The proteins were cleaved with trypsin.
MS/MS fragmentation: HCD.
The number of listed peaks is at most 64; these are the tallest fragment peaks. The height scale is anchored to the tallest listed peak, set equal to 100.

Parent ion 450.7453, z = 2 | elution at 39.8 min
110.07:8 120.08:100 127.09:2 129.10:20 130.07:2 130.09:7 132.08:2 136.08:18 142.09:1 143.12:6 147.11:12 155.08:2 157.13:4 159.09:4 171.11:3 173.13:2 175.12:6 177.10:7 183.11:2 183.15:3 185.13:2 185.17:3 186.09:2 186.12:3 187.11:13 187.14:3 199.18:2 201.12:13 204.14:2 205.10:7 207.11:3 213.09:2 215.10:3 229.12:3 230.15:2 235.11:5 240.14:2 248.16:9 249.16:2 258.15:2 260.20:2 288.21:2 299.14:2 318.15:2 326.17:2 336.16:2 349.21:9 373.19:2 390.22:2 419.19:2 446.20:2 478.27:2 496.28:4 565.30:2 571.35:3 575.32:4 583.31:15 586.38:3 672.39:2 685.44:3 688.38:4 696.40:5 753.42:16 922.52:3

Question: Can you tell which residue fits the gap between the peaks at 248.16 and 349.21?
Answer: gap=101.05; residue=threonine (T); residue mass=101.05

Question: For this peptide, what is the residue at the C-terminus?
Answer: K, lysine.

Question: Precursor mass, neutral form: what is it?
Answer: 899.476 Da, calculated as (m/z − 1.00728) × 2.

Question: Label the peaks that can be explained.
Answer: 147.11 is y1 +K | 248.16 is y2 +T | 349.21 is y3 +T | 496.28 is y4 +F | 583.31 is y5 +S | 696.40 is y6 +I | 753.42 is y7 +G | 205.10 is b2 +FG | 129.10 is y1-H2O | 130.09 is y1-NH3 | 230.15 is y2-H2O | 478.27 is y4-H2O | 565.30 is y5-H2O | 177.10 is a2 | 143.12 is int GI-CO | 171.11 is int GI | 173.13 is int IS-CO | 183.11 is int IS-H2O | 201.12 is int IS | 207.11 is int SF-CO | 235.11 is int SF | 240.14 is int GIS-H2O | 258.15 is int GIS | 318.15 is int SFT-H2O | 336.16 is int SFT | 120.08 is imm(F)

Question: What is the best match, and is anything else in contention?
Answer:
* FGISFTTK, probability 99%